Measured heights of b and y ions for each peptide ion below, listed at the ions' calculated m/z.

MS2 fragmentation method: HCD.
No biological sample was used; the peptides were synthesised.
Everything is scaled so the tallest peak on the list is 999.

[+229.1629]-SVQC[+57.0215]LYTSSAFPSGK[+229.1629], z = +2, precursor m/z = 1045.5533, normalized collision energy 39
317.202 = 490 b1
376.276 = 200 y1
416.271 = 310 b2
433.297 = 270 y2
520.329 = 80 y3
544.329 = 350 b3
617.382 = 999 y4
704.360 = 370 b4
764.450 = 180 y5
817.444 = 250 b5
835.488 = 60 y6
922.520 = 60 y7
980.507 = 120 b6
1009.552 = 60 y8
1081.555 = 60 b7
1110.599 = 50 y9
1168.587 = 30 b8
1255.619 = 40 b9
1273.663 = 30 y10
1326.656 = 30 b10
1386.747 = 10 y11
1473.724 = 20 b11

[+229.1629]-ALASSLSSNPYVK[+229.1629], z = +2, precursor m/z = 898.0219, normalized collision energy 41
301.207 = 999 b1
376.276 = 789 y1
414.291 = 669 b2
475.344 = 310 y2
485.328 = 480 b3
572.361 = 310 b4
638.407 = 70 y3
659.393 = 370 b5
735.460 = 500 y4
772.477 = 170 b6
849.503 = 50 y5
859.509 = 160 b7
936.535 = 40 y6
946.541 = 60 b8
1023.567 = 40 y7
1060.584 = 180 b9
1157.636 = 10 b10
1310.715 = 10 y10
1320.700 = 10 b11

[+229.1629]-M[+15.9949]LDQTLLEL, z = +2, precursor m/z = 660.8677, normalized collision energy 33
132.102 = 137 y1
261.145 = 123 y2
374.229 = 82 y3
377.206 = 68 b1
490.290 = 82 b2
605.317 = 205 b3
733.375 = 274 b4
834.423 = 917 b5
947.507 = 999 b6
1060.591 = 274 b7
1189.634 = 41 b8